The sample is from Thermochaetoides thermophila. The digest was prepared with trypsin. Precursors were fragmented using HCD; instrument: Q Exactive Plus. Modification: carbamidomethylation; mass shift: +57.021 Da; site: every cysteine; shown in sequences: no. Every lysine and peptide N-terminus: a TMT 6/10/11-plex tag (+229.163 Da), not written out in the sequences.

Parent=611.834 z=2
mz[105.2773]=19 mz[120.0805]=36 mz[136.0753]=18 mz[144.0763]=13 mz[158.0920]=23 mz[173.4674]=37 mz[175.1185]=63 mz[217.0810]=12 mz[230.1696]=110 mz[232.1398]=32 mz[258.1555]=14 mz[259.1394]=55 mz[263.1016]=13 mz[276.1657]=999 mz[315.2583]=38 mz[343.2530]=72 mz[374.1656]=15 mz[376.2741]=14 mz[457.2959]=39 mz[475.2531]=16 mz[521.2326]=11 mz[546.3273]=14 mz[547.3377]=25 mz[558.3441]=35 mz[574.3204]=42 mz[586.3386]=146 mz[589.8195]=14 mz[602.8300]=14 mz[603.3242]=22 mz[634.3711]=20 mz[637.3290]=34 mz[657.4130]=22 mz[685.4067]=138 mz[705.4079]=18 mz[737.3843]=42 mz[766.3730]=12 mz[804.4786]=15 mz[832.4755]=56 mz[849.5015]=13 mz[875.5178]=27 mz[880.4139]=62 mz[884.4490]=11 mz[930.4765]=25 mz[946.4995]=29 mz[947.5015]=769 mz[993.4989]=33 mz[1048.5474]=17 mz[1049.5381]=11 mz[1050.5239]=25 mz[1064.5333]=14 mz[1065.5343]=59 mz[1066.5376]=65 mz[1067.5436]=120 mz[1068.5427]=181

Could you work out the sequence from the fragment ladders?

For precursor m/z 611.834 and charge 2+: neutral mass 1221.653 Da.

Series: y; read from: C-terminus; start: water plus a proton (19.018):
y1 175.1185: +156.1007 = R
y2 276.1657: +101.0472 = T
y 637.3290: +361.1633 = a gap (residues unknown)
y 766.3730: +129.0440 = E
y 880.4139: +114.0409 = N
What remains between the final y ion and the whole peptide (MH+)? 342.25 = L/I with the terminal +229.16

b ladder from the N-terminus, baseline proton = 1.007:
b1 343.2530: +342.2457 = L/I with the terminal +229.16
b2 457.2959: +114.0429 = N
b3 586.3386: +129.0427 = E
b4 685.4067: +99.0681 = V
b5 832.4755: +147.0688 = F
b6 947.5015: +115.0260 = D
b7 1048.5474: +101.0459 = T
(MH+ - H2O) less the final b ion: 156.10 = R

The matching peptide is LNEVFDTR; 1221.656 Da is its calculated mass. Telling L from I takes more than these masses.

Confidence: 99%
Fragment annotation:
mz,ion
120.0805,immonium F
158.0920,y1-NH3
175.1185,y1
217.0810,DT internal
230.1696,cleaved tag
258.1555,y2-H2O
259.1394,y2-NH3
263.1016,FD internal
276.1657,y2
315.2583,a1
343.2530,b1
374.1656,y3-NH3
457.2959,b2
521.2326,y4-NH3
558.3441,a3
586.3386,b3
602.8300,p-H2O(2+)
603.3242,p-NH3(2+)
637.3290,y5
657.4130,a4
685.4067,b4
766.3730,y6
804.4786,a5
832.4755,b5
880.4139,y7
930.4765,b6-NH3
947.5015,b6
1048.5474,b7